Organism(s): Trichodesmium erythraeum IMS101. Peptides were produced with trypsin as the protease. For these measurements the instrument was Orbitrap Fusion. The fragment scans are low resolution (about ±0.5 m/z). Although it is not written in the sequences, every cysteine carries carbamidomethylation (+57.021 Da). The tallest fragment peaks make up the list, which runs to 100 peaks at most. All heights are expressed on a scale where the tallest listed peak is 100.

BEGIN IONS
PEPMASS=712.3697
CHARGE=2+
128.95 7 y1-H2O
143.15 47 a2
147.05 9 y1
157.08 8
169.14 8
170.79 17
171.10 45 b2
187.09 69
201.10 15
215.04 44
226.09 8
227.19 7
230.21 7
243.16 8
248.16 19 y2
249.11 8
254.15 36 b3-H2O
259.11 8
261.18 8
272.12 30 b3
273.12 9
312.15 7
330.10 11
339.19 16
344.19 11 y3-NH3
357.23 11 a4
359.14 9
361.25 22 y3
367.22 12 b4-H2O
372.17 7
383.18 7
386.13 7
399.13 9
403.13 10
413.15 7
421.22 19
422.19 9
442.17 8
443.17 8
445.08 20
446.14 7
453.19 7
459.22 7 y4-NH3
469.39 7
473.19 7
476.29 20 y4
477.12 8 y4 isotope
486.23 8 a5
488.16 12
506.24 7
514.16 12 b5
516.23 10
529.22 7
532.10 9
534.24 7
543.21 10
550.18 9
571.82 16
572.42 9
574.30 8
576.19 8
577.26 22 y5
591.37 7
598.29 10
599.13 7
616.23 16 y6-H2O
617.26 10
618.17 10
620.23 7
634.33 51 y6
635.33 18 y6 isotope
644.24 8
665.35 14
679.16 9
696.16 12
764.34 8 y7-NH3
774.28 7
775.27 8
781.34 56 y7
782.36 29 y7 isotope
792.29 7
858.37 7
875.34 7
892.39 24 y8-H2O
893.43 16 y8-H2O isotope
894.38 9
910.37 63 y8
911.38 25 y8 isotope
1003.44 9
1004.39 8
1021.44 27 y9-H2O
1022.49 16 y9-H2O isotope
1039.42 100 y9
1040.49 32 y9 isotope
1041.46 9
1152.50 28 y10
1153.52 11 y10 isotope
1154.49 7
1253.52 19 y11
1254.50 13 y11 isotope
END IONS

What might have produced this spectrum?
1. AVTLEEFGTDLTK: 0.99

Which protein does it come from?
ATPase AAA-2 (Tery_3380, Q10Z43), residues 160 to 172.

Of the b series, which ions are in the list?
b2, b3 and b5.

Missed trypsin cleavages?
Zero missed sites.